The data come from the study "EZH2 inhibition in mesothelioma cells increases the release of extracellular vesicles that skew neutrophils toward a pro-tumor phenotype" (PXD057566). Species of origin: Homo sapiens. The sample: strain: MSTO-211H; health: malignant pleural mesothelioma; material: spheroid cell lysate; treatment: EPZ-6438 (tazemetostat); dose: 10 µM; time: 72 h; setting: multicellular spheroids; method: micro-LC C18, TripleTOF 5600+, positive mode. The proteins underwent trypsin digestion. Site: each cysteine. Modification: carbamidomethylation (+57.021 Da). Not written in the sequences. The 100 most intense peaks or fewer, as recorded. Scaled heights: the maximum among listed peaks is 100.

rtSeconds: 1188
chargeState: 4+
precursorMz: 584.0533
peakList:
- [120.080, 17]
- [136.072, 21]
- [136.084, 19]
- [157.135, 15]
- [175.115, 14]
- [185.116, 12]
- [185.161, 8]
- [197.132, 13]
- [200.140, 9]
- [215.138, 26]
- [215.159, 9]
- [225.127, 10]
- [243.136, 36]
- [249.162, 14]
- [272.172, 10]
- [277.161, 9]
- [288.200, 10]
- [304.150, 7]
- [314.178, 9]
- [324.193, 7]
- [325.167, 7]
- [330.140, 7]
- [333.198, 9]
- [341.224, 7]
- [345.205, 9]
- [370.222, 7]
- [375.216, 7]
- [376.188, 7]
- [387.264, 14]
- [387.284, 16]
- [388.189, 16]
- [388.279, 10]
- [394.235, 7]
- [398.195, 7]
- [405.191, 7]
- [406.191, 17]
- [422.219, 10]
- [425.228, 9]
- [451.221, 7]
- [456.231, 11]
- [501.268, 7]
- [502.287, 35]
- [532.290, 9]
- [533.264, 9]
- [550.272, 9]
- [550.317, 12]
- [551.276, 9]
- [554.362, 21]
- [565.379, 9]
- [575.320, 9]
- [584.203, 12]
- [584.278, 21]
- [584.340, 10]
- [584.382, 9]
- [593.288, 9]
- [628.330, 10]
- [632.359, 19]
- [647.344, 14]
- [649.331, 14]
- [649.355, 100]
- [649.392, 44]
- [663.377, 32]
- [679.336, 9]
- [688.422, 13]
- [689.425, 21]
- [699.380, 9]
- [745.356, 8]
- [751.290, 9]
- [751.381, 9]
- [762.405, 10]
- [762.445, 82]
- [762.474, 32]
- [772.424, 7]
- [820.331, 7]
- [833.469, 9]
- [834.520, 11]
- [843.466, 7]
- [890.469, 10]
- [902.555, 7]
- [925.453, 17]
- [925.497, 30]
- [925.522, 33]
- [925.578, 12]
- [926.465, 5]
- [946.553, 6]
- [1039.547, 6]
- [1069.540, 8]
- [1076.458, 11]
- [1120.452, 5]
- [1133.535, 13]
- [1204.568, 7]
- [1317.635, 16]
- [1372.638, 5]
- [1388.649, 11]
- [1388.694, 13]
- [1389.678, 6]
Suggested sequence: ITIGVYDPCNLAQYPGWPLR - good
PTMs: only the fixed ones
Calculated mass: 2332.1674 Da
Backbone bonds with an ion: 6 of 19
Neutral mass: 2332.184 Da
Order not shown by the fragments: I1-T2, I3-V5, Y6-D7, P8-N10, L11-A12, Q13-P18, L19-R20
Peak annotations: 288.20 is y2, 925.45 is y15(2+), 215.14 is b2, 762.41 is b7, 1133.54 is b10, 1317.64 is b12, 649.33 is y11-NH3(2+), 197.13 is b2-H2O